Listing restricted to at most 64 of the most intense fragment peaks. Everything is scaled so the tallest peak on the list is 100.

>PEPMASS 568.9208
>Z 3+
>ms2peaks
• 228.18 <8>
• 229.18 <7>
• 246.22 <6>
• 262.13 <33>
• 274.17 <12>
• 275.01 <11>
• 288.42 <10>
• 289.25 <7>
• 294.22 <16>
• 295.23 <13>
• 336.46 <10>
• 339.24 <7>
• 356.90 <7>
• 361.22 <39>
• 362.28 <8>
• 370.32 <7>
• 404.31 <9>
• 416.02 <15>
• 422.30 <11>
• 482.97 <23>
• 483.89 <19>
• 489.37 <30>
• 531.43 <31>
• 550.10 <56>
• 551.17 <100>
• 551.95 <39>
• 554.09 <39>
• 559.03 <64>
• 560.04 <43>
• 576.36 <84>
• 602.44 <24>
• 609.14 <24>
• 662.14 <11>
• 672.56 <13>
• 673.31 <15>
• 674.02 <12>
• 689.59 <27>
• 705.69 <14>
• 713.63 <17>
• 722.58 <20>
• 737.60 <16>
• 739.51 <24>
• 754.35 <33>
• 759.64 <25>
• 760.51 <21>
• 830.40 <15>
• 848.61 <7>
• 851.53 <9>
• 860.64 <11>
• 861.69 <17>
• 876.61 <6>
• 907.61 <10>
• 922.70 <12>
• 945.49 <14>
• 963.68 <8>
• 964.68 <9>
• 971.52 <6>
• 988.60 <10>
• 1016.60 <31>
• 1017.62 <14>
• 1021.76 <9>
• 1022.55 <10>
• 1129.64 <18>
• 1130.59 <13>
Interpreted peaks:
262.13,y2 +SR
361.22,y3 +V
489.37,y4 +Q
576.36,y5 +S
689.59,y6 +L
554.09,b5
830.40,b7 +FE
416.02,b7^2
945.49,b8 +D
1016.60,b9 +A
1129.64,b10 +L
609.14,b11^2 +S
722.58,b13^2 +QV
274.17,a3
362.28,y3 M+1
1017.62,b9 M+1
1130.59,b10 M+1
Sequence: ADDDHFEDALSQVSR [99%]
Modifications: none
Molecular formula: C70H105N21O29
Mass error: +1.1 ppm
Matched intensity: 34%
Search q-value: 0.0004
Precursor neutral mass: 1703.741 Da
Stretches of unproven order: A1-H5, F6-E7, S14-R15

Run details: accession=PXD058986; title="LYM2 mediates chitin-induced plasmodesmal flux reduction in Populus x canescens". Sample: Populus tremula x Populus alba. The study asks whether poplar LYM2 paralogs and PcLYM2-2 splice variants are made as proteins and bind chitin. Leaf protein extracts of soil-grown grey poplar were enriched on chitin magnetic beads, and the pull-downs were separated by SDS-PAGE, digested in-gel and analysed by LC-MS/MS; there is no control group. Digestion protease: trypsin. Measured on LTQ Orbitrap Velos. MS2 resolution: low (0.5 m/z tolerance).